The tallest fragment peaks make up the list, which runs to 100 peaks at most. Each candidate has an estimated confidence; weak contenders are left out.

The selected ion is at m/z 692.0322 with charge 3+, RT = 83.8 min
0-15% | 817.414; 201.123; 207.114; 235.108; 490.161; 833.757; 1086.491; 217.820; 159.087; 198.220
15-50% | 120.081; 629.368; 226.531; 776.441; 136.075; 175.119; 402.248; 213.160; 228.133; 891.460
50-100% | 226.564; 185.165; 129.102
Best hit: LVDIKEIEENDFNLNIR - 0.90
Molecular formula: C91H148N24O31
Bond coverage: 7 of 16
Precursor neutral mass: 2073.075 Da
Matched peaks: 120.08 (imm. F), 175.12 (y1), 185.17 (a2), 213.16 (b2), 228.13 (internal-NL), 402.25 (y3), 629.37 (y5), 776.44 (y6), 817.41 (y13++), 891.46 (y7)

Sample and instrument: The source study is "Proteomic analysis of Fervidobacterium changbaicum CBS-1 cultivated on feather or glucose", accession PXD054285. Species: Fervidobacterium changbaicum. Recorded for this sample: strain: CBS-1; genome: CP026721. The sample was digested using trypsin. Run on Orbitrap Exploris 480.